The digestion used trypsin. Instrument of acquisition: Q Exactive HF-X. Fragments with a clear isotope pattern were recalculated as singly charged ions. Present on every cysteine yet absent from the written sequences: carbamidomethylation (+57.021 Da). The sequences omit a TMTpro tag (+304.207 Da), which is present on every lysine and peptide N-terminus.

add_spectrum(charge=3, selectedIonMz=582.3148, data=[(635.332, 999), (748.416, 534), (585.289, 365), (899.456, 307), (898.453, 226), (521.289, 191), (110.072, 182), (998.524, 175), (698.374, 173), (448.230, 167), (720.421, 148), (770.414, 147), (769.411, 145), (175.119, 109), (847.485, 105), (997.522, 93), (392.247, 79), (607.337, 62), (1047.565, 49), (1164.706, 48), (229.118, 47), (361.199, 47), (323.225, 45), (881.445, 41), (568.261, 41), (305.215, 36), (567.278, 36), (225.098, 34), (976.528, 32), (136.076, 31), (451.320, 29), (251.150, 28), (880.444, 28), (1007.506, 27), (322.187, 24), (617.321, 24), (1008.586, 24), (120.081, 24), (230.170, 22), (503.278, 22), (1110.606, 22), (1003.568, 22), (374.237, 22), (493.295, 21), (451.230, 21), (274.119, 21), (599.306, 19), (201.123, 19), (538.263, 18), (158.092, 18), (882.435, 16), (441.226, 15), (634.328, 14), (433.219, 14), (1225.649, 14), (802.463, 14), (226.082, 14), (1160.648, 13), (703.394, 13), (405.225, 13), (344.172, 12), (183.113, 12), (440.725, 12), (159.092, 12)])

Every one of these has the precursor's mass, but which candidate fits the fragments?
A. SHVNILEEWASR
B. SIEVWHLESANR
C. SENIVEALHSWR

The answer is C. The b and y ions that match come to 2 for A, 2 for B and 17 for C.

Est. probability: 0.99
Interpreted peaks: 635.332 = b3, 748.416 = b4, 585.289 = y4, 898.453 = y7, 521.289 = b2, 110.072 = imm H, 698.374 = y5, 448.230 = y3, 720.421 = a4, 769.411 = y6, 175.119 = y1, 847.485 = b5, 997.522 = y8, 392.247 = b1, 607.337 = a3, 1047.565 = b7, 229.118 = int(VE), 361.199 = y2, 568.261 = y4-NH3, 305.215 = cleaved tag, 567.278 = y4-H2O, 225.098 = int(HS), 976.528 = b6, 251.150 = int(LH), 880.444 = y7-H2O, 322.187 = int(ALH), 617.321 = b3-H2O, 503.278 = b2-H2O, 1110.606 = y9, 493.295 = a2, 451.230 = int(EALH), 274.119 = int(SW), 201.123 = int(VE-CO), 158.092 = y1-NH3, 1160.648 = b8, 344.172 = y2-NH3, 440.725 = y7-H2O²⁺, 159.092 = imm W